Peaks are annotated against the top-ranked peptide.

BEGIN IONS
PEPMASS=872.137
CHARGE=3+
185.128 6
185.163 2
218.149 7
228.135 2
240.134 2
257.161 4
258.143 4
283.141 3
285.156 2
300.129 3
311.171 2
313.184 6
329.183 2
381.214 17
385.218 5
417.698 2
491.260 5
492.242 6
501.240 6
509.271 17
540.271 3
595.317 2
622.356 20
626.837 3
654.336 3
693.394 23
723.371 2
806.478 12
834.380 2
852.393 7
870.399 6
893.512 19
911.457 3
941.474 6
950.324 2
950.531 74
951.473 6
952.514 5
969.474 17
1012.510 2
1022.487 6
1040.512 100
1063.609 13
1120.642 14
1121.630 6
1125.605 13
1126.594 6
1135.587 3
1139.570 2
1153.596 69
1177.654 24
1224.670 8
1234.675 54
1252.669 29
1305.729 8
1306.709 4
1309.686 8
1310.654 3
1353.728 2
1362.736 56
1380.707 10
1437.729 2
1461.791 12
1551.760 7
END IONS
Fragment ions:
| m/z | ion |
|---|---|
| 185.128 | int(AI) |
| 218.149 | y2 |
| 228.135 | int(VGA) |
| 240.134 | int(SVA-H2O) |
| 258.143 | int(SVA) |
| 283.141 | int(PGQ) |
| 285.156 | int(VGAG) |
| 313.184 | int(ALQ) |
| 329.183 | int(GSLA) |
| 381.214 | y3 |
| 491.260 | y4-H2O |
| 492.242 | y4-NH3 |
| 501.240 | b5 |
| 509.271 | y4 |
| 622.356 | y5 |
| 626.837 | b13 2+ |
| 693.394 | y6 |
| 806.478 | y7 |
| 852.393 | b9-H2O |
| 870.399 | b9 |
| 893.512 | y8 |
| 941.474 | a10 |
| 950.531 | y9 |
| 951.473 | b10-H2O |
| 952.514 | b22-H2O 2+ |
| 969.474 | b10 |
| 1012.510 | a11 |
| 1022.487 | b11-H2O |
| 1040.512 | b11 |
| 1063.609 | y10 |
| 1120.642 | y11 |
| 1125.605 | a12 |
| 1135.587 | b12-H2O |
| 1153.596 | b12 |
| 1177.654 | y12 |
| 1224.670 | a13 |
| 1234.675 | y13 |
| 1252.669 | b13 |
| 1305.729 | y14 |
| 1309.686 | b14 |
| 1362.736 | y15 |
| 1380.707 | b15 |
| 1437.729 | b16 |
| 1461.791 | y16 |
Candidates, best first:
1) ESGARPGQSVAIVGAGGGLGSLALQYAK 99%
PTMs: none | Calculated mass: 2613.3875 Da | Share of listed intensity explained: 92% | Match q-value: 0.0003 | Neutral mass: 2613.389 Da | Residues the ladder does not order: E1-R5, P6-S9, A27-K28

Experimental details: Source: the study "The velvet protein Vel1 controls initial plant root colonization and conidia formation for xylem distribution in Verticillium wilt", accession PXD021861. Source organism: Verticillium dahliae JR2. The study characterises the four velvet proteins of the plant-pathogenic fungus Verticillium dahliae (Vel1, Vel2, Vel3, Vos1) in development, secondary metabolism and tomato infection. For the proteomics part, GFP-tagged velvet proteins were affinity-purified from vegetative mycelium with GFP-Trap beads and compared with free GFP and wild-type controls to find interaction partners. Conditions of this sample: strain: JR2; material: mycelium; medium: potato dextrose medium; time: 72 h growth; extract: GFP-Trap affinity pull-down. The sample was digested using trypsin. Acquisition was done on Q Exactive HF. Charge deconvolution was applied to those fragments whose charge was readable.